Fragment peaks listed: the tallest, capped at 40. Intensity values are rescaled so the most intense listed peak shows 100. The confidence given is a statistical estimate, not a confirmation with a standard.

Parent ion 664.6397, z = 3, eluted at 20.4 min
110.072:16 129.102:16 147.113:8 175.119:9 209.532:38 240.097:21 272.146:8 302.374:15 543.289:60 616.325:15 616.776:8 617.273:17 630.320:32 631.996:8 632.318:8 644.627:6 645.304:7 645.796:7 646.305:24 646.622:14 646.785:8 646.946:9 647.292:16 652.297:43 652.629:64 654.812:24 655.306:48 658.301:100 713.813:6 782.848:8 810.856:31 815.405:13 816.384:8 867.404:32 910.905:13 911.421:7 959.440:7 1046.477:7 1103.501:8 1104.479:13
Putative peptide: (+43.01)-QSLGHGQ(+0.98)HGSGSGQSPSPSR
Est. probability: 65%
Competing matches: (+43.01)-QSLGHGQHGSGSGQSPSPSR with an M+1 precursor (confidence 15%); (+43.01)-QSLGHGQHGSGSGQ(+0.98)SPSPSR (confidence 10%)
Species: Homo sapiens
Interpreted peaks (best match):
- 110.072: Imm-H
- 175.119: y1
- 272.146: y5^2
- 543.289: y5
- 630.320: y6
- 713.813: y15^2
- 810.856: y17^2
- 815.405: y8
- 867.404: y18^2
- 910.905: y19^2
- 959.440: y10
- 1046.477: y11
- 1103.501: y12

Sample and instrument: Derived from Homo sapiens. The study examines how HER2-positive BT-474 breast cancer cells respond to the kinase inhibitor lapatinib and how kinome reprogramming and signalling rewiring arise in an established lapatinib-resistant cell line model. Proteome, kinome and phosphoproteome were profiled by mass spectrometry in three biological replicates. Protein cleavage by trypsin. Fragmentation mode: HCD.